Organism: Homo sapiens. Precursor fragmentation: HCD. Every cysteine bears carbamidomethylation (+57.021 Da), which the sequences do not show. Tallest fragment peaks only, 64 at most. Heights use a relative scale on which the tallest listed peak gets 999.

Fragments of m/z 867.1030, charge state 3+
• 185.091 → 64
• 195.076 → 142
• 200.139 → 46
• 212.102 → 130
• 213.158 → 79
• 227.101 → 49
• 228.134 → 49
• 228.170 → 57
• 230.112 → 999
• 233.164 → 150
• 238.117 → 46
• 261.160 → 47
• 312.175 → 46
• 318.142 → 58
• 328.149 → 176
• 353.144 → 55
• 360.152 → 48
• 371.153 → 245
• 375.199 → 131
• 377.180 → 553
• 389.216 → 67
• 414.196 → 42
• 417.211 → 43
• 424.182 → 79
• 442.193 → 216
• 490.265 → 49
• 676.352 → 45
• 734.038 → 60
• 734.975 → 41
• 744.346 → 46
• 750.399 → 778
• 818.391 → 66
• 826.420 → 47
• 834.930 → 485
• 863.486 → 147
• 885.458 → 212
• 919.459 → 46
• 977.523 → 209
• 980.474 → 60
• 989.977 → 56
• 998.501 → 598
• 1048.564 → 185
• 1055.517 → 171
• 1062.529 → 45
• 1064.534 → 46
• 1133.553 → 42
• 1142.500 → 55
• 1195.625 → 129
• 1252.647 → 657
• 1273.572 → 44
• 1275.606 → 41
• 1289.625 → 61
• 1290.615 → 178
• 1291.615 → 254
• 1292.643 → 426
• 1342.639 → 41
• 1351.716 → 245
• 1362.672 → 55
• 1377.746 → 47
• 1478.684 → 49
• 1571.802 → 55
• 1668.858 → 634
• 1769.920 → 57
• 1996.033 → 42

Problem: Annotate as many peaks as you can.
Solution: 312.175 = y2; 750.399 = y6; 863.486 = y7; 977.523 = y8; 1048.564 = y9; 1195.625 = y10; 1252.647 = y11; 1351.716 = y12; 1571.802 = y14; 1668.858 = y15; 834.930 = y15^2; 1769.920 = y16; 885.458 = y16^2; 998.501 = y18^2; 1055.517 = y19^2; 230.112 = b2; 377.180 = b3; 490.265 = b4; 826.420 = y15-NH3^2; 989.977 = y18-NH3^2; 212.102 = b2-H2O; 360.152 = b3-NH3; 200.139 = int. IN-CO; 227.101 = int. PE; 228.134 = int. IN; 233.164 = int. FI-CO; 261.160 = int. FI; 318.142 = int. PGY; 328.149 = int. PET; 375.199 = int. FIN; 389.216 = int. QFI; 417.211 = int. PGYV; 442.193 = int. NPET

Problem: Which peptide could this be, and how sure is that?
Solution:
1. TQFINPETPGYVGFANLPNQVHR - 99%